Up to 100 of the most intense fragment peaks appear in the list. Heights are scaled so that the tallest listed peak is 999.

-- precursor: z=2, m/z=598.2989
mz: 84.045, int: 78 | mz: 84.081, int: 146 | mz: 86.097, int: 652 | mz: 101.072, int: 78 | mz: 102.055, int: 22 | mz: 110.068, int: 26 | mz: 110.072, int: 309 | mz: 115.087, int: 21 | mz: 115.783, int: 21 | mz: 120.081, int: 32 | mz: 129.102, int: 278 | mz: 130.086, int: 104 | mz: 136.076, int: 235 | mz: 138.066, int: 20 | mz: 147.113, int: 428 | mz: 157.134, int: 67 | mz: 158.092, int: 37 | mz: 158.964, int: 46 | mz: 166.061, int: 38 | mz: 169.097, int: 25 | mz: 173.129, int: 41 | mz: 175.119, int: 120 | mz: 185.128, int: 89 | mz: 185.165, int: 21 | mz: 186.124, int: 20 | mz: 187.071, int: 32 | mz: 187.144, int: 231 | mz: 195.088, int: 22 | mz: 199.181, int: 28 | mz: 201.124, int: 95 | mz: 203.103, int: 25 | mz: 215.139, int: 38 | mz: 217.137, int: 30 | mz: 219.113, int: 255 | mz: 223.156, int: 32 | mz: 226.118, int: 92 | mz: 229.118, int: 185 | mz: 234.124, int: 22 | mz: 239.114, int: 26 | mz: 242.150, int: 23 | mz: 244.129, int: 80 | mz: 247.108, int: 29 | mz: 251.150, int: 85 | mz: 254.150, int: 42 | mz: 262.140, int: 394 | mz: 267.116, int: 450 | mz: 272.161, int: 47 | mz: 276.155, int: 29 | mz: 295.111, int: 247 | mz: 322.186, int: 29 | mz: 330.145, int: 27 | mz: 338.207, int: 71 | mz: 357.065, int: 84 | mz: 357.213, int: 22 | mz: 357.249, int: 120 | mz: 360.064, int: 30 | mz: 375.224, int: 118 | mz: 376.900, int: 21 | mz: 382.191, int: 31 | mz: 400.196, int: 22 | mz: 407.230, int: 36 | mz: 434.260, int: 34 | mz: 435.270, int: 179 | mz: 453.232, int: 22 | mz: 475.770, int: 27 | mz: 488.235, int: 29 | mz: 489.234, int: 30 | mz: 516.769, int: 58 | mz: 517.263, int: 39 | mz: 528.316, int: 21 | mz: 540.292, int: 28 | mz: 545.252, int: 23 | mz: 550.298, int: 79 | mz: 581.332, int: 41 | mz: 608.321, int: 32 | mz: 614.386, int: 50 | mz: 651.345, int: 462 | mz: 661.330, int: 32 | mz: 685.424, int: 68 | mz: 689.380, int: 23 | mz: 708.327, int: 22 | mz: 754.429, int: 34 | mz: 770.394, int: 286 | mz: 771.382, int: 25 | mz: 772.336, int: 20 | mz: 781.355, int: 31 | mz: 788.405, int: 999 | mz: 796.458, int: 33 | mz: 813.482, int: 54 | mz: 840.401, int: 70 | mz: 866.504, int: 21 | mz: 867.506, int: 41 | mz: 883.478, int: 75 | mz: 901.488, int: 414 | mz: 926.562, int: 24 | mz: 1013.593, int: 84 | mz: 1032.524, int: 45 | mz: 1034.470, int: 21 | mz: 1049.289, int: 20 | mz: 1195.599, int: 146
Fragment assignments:
86.097	imm(L/I)
110.072	imm(H)
120.081	imm(F)
136.076	imm(Y)
158.092	y1-NH3
175.119	y1
201.124	internal DL-CO
223.156	internal IH-CO
229.118	internal DL
239.114	internal HT
251.150	internal IH
267.116	a2
295.111	b2
322.186	y2
382.191	internal MIH
435.270	y3
516.769	y8++
545.252	b4
550.298	y4
651.345	y5
770.394	y6-H2O
771.382	y6-NH3
788.405	y6
883.478	y7-H2O
901.488	y7
1032.524	y8
1195.599	prec
ID: YMIHTDLFR (confident, 99%)
Mods: none | Precursor mass error: -1.9 ppm | Source protein: NADH-quinone oxidoreductase subunit H (nuoH, A0A060HJG6)

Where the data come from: This sample is of Nitrososphaera viennensis EN76 origin. Membrane fractions were isolated by ultracentrifugation, solubilised with DDM and separated by 3-12% BN-PAGE or 15% SDS-Tricine-PAGE. Gel bands were reduced, alkylated and digested with trypsin, chymotrypsin or GluC, then desalted on C18 StageTips. Analysis by nanoLC-MS/MS on a Q Exactive HF-X with HCD. Sample conditions: strain: EN76; material: membrane fraction; medium: freshwater medium with ammonium chloride and pyruvate; setting: continuous bioreactor culture; extract: n-dodecyl-beta-D-maltoside solubilised membrane proteins, gel bands. The enzyme used for digestion was trypsin. Fragment m/z values are singly charged equivalents where a charge could be assigned, and as recorded otherwise.